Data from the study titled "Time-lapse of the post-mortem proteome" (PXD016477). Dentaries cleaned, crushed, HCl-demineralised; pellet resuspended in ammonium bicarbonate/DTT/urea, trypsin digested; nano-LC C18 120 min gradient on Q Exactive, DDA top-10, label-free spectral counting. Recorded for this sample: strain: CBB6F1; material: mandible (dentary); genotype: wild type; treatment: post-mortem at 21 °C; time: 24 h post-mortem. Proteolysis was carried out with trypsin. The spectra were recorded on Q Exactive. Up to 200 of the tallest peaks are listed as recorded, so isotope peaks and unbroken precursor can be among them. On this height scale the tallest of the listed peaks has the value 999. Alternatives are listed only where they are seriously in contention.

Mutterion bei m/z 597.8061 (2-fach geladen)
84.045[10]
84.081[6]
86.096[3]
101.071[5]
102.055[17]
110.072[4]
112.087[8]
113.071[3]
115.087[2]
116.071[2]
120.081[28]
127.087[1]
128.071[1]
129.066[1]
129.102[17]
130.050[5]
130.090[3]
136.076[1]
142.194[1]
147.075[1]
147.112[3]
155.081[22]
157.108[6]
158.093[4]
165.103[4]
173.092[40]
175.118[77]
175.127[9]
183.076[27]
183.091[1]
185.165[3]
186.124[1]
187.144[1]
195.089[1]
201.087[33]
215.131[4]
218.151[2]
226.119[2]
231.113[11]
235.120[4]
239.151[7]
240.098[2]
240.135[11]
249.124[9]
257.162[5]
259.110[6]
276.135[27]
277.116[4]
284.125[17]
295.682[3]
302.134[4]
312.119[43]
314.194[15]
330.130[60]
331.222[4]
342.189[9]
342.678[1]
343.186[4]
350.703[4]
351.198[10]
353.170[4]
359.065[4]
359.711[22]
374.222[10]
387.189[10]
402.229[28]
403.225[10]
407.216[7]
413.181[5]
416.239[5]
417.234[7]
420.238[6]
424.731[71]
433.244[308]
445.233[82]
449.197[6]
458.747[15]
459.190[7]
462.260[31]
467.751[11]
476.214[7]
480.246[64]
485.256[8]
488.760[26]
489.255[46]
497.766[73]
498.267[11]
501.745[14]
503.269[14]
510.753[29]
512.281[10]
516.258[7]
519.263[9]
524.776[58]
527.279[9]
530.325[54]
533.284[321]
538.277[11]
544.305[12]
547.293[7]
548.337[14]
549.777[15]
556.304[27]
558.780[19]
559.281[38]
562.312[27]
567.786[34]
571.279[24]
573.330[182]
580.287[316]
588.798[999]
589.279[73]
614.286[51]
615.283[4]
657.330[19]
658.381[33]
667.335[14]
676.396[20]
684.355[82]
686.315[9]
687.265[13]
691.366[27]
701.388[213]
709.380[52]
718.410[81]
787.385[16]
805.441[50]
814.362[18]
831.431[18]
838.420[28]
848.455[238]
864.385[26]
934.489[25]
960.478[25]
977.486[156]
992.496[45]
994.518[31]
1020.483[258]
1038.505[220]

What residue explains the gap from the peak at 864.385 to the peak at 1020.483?
Observed difference: 156.098. Matching residue: arginine (R). Residue mass: 156.101.

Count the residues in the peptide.
It has 9 residues.

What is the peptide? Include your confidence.
EAEFQKMRR (99%)

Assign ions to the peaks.
y1 175.118 | y2 331.222 | y3 462.260 | y4^2+ 295.682 | y5 718.410 | y5^2+ 359.711 | y6^2+ 433.244 | y7 994.518 | y7^2+ 497.766 | y8^2+ 533.284 | b2 201.087 | b3 330.130 | b7 864.385 | b8 1020.483 | b8^2+ 510.753 | y1-H2O 157.108 | y1-NH3 158.093 | y2-NH3 314.194 | y3-NH3 445.233 | y4-NH3 573.330 | y5-NH3 701.388 | y5-NH3^2+ 351.198 | y6-NH3 848.455 | y6-NH3^2+ 424.731 | y7-H2O^2+ 488.760 | y7-NH3^2+ 489.255 | y8-NH3^2+ 524.776 | b2-H2O 183.076 | b3-H2O 312.119 | b4-H2O 459.190 | b8-H2O^2+ 501.745 | a1 102.055 | a2 173.092 | a3 302.134 | a8 992.496 | precursor-H2O^2+ 588.798 | internal-EF-CO 249.124 | internal-QK 257.162 | internal-FQ 276.135 | internal-EF 277.116 | internal-AEFQ 476.214 | internal-QKMR 544.305 | E-H2O immonium 84.045 | K-NH3 immonium 84.081 | Q immonium 101.071 | R-NH3 immonium 112.087 | F immonium 120.081 | y7^2+ isotope 498.267

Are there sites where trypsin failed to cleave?
2, namely after K6 and R8.